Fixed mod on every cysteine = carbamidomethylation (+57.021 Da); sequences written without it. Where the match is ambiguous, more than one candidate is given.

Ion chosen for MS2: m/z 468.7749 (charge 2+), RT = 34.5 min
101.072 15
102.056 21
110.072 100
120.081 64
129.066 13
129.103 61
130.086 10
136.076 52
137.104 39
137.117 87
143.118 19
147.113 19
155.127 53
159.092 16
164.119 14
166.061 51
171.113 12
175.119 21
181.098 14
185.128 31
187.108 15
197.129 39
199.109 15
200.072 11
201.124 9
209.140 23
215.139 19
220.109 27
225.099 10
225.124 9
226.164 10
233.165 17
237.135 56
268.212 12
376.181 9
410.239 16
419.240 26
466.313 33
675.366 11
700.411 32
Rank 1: VHSFPTLK[Label:13C(6)15N(2)] - 99%
Modifications: a heavy SILAC label on K8
Precursor error: +3.5 ppm
Share of listed intensity explained: 45%
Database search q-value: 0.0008
Residues whose order the peaks leave open: S3-F4, P5-T6
Assignments:
101.072 15 n/a
102.056 21 n/a
110.072 100 imm H
120.081 64 imm F
129.066 13 n/a
129.103 61 n/a
130.086 10 n/a
136.076 52 n/a
137.104 39 n/a
137.117 87 y1-H2O
143.118 19 n/a
147.113 19 n/a
155.127 53 y1
159.092 16 n/a
164.119 14 n/a
166.061 51 n/a
171.113 12 n/a
175.119 21 n/a
181.098 14 n/a
185.128 31 n/a
187.108 15 n/a
197.129 39 n/a
199.109 15 n/a
200.072 11 n/a
201.124 9 n/a
209.140 23 a2
215.139 19 n/a
220.109 27 n/a
225.099 10 n/a
225.124 9 n/a
226.164 10 n/a
233.165 17 n/a
237.135 56 b2
268.212 12 y2
376.181 9 n/a
410.239 16 y7-H2O^2
419.240 26 y7^2
466.313 33 y4
675.366 11 n/a
700.411 32 y6

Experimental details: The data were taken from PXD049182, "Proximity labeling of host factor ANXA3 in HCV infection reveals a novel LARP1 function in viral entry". The study looks for host proteins near annexin A3 (ANXA3) in hepatitis C virus-infected hepatoma cells, using BioID2 proximity labeling with SILAC quantification. ANXA3-BioID2 or BioID2-only cells, HCV-infected or uninfected, were biotin-labeled. The sample: organism: Homo sapiens; hepatitis C virus; strain: Huh7.5; material: cell lysate streptavidin pull-down; extract: biotinylated proteins, streptavidin enrichment, in-gel trypsin digest. Digestion was done with trypsin. Instrument: Q Exactive; fragmentation: HCD.